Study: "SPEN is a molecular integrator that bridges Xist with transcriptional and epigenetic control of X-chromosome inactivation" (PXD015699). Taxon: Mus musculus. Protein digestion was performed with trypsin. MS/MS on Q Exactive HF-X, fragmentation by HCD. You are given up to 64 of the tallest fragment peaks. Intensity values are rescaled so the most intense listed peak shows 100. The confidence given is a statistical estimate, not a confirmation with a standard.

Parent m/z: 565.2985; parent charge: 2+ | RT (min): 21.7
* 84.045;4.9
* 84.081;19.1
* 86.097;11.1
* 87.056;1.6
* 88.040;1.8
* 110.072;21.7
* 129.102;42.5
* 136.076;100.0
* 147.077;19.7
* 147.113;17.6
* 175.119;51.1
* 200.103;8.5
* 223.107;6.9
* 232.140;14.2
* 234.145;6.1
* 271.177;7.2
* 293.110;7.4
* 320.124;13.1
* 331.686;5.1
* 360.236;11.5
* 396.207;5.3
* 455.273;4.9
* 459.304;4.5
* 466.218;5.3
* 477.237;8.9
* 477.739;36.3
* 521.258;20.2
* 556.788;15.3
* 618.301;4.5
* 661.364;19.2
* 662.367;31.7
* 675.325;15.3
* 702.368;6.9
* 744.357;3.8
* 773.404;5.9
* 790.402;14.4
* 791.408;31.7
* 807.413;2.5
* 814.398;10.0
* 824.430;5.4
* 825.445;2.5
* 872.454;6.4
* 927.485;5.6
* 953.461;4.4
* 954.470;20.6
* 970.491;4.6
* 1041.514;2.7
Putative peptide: AAGVRGPSQMR (0.99)
Monoisotopic mass: 1128.5822 Da
Mass error: +0.2 ppm
Explained intensity: 19%
Bonds covered: 5 of 10
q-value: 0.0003
From protein: Zinc finger CCCH-type antiviral protein 1 (Zc3hav1, Q3UPF5)
Measured neutral mass: 1128.582 Da
Matched peaks: 175.119 is y1 +R, 618.301 is y5, 675.325 is y6 +G, 200.103 is b3 +AAG, 455.273 is b5 +VR, 824.430 is b9, 814.398 is y7-NH3, 970.491 is y9-NH3, 807.413 is b9-NH3, 556.788 is parent-NH3^2, 84.045 is imm Q-NH3